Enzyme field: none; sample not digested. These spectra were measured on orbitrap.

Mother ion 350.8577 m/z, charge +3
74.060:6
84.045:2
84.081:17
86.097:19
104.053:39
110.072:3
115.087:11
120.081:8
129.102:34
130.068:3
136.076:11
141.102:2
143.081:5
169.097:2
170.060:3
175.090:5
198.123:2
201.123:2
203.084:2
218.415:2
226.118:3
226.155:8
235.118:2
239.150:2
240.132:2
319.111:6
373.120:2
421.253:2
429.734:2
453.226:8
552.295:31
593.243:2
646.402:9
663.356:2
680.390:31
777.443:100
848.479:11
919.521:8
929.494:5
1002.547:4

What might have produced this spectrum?
  MAAPKVRFM (confidence 0.99)

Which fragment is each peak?
y3 453.226
y4 552.295
y5 680.390
y6 777.443
y7 848.479
y8 919.521
b2 203.084
a2 175.090
int. AA-CO 115.087
int. AP-CO 141.102
int. AA 143.081
int. AP 169.097
int. PK 226.155
int. AAP 240.132
imm K-NH3 84.081
imm M 104.053
imm F 120.081

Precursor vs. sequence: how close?
Theoretical m/z = 350.8578, thus error = -0.1 ppm.

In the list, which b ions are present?
b2.

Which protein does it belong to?
Ubiquitin-conjugating enzyme E2 N (UBE2N, P61088), residues 64 to 72 (not unique: other genes encoding it, 1).

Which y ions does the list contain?
y3, y4, y5, y6, y7 and y8.